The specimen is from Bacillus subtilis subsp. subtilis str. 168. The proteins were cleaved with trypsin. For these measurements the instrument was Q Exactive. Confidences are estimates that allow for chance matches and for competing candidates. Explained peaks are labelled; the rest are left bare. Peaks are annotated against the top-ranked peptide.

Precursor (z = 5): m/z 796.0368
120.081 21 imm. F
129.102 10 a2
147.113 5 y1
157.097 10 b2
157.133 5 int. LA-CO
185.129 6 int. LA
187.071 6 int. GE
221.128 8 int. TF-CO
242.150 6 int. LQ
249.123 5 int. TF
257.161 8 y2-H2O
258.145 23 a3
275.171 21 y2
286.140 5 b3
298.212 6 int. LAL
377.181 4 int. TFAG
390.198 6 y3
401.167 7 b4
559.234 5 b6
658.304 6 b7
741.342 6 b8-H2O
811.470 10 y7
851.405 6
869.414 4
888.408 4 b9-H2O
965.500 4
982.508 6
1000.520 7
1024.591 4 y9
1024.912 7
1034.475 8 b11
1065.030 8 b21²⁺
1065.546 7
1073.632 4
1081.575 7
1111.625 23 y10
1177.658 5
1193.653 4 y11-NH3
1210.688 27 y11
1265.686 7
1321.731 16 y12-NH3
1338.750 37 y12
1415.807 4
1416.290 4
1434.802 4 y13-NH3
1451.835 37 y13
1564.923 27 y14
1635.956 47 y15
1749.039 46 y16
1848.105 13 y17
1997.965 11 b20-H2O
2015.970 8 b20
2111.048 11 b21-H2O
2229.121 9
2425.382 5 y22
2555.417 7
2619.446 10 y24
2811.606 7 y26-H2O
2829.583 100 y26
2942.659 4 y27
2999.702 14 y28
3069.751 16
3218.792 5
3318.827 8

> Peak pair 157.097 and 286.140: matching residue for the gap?
Difference 129.043, in line with glutamate (E) (residue mass 129.043).

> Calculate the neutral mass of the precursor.
Result 3975.148 Da; calc: (m/z − 1.00728) × 5.

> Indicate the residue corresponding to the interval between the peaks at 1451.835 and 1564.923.
The spacing comes out at 113.088. That corresponds to leucine or isoleucine (L/I), residue mass 113.084.

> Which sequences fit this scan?
VGEDTGVTFAGIPLGHEFTSLVLALLQVSGRPPKVDQK (confidence 0.99)

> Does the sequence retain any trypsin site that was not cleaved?
1, C-terminal to K34.

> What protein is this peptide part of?
NADH dehydrogenase (ahpF, P42974), residues 69 to 106.

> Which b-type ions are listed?
b2, b3, b4, b6, b7, b11, b20 and b21.